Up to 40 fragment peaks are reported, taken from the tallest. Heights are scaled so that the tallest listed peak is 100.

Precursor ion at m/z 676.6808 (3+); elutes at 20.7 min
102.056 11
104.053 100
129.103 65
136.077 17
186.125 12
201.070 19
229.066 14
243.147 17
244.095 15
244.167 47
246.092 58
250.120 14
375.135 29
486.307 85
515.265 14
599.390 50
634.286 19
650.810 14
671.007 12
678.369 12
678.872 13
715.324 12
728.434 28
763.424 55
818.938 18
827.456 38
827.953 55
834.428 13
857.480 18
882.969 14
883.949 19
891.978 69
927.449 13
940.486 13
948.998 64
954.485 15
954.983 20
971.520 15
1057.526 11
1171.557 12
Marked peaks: 104.053: M immonium, 486.307: y5, 891.978: y16²⁺, 129.103: y1-H2O, 948.998: y17²⁺, 246.092: b2, 763.424: y14²⁺, 827.953: y15²⁺ isotope, 599.390: y6, 244.167: y2, 827.456: y15²⁺, 375.135: b3, 728.434: y7, 818.938: y15-NH3²⁺, 857.480: y8, 243.147: internal GGK, 244.095: internal NE, 971.520: y9, 954.485: y9-NH3, 229.066: b2-NH3, 650.810: b11²⁺, 882.969: y16-H2O²⁺, 678.872: y12²⁺ isotope, 940.486: y17-NH3²⁺, 678.369: y12²⁺, 671.007: precursor-NH3³⁺, 1171.557: b10, 715.324: b12²⁺, 186.125: internal GK, 102.056: E immonium, 1057.526: b9
Proposed peptide: MNEQGLRDLNEEIGGKPK (confidence 99%)
Monoisotopic mass: 2027.0106 Da | Precursor error: +4.9 ppm | Share of listed intensity explained: 87% | Backbone bonds with an ion: 11 of 17 | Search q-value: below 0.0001 | Neutral mass: 2027.021 Da | Stretches of unproven order: G5-L6, R7-L9, G14-K16, P17-K18

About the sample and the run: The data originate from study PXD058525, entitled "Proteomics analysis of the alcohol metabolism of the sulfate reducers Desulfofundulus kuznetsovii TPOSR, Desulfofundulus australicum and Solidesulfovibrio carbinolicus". Recorded for this sample: material: cells; genotype: wild type; treatment: electron donor: ethanol; dose: 20 mM; medium: sulfate basal medium with cobalt and vitamin B12; time: mid-exponential phase. The enzyme used for digestion was trypsin. These are HCD spectra acquired on Orbitrap Exploris 480.